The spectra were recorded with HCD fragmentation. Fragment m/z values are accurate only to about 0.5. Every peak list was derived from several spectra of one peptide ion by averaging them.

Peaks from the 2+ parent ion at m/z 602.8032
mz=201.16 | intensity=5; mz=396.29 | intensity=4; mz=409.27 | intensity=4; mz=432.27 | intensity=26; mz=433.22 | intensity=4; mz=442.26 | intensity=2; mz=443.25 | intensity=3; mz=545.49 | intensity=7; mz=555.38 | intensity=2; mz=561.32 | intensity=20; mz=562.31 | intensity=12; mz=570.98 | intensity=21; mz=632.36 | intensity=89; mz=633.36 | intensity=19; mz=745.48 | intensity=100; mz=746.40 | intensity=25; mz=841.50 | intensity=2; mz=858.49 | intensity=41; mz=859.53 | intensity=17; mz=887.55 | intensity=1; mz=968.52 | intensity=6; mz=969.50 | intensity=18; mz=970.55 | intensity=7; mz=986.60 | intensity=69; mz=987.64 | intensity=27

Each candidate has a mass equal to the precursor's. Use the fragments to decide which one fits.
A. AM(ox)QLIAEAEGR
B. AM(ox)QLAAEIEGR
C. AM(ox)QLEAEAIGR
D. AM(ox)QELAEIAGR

A, peptide AM(ox)QLIAEAEGR.

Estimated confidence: near certain, 99%
Assignments: 745.48: y7; 632.36: y6; 986.60: y9; 858.49: y8; 987.64: y9+i; 432.27: y4; 746.40: y7+i; 561.32: y5; 633.36: y6+i; 969.50: y9-NH3; 859.53: y8+i; 545.49: a5; 970.55: y9-NH3+i; 968.52: y9-H2O; 201.16: b2-H2O; 433.22: y4+i; 443.25: b4-NH3; 841.50: y8-NH3; 555.38: b5-H2O; 442.26: b4-H2O